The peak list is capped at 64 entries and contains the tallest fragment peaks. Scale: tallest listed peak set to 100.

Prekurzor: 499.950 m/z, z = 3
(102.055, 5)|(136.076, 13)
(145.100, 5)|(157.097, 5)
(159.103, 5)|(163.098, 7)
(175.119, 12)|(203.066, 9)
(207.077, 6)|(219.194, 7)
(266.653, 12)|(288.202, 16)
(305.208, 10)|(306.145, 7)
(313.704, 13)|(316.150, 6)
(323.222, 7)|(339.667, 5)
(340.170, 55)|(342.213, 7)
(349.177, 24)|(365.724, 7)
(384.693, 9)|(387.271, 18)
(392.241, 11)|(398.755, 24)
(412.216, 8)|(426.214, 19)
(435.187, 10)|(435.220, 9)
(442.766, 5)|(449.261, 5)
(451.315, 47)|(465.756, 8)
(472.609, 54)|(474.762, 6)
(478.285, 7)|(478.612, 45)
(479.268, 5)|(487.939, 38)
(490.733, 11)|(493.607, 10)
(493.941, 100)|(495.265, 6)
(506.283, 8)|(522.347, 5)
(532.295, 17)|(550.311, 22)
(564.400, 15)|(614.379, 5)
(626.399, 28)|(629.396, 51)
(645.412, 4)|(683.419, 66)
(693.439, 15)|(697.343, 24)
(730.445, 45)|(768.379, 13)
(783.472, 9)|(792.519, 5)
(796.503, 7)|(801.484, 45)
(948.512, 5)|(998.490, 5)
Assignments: 175.119 = y1 +R; 288.202 = y2 +L; 387.271 = y3 +V; 629.396 = y5 +EL; 730.445 = y6 +T; 365.724 = y6++; 801.484 = y7 +A; 948.512 = y8 +M(+15.99); 474.762 = y8++; 392.241 = b1 +(+304.21)-S; 449.261 = b2 +G; 550.311 = b3 +T; 697.343 = b4 +M(+15.99); 768.379 = b5 +A; 998.490 = b7 +TE; 783.472 = y7-H2O; 465.756 = y8-H2O++; 532.295 = b3-H2O; 478.612 = p-CH4SO+++; 493.941 = p-H2O+++; 102.055 = imm E
Proposed peptide: (+304.21)-SGTM(+15.99)ATELVLR [very likely]
Elemental formula: C56[13C]7H112N17[15N]O21S
Calculated monoisotopic mass: 1496.8175 Da
Cleavages seen: 10 of 10
Source protein: DUF3598 domain-containing protein (PHATRDRAFT_48208, B7G6C4)
Taxon: Phaeodactylum tricornutum
Neutral mass: 1496.828 Da

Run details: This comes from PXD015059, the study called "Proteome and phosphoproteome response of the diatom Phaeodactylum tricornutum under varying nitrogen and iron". The sample material stems from Phaeodactylum tricornutum. Recorded for this sample: material: cells. The sample was digested using trypsin. Instrument used: LTQ Orbitrap Velos.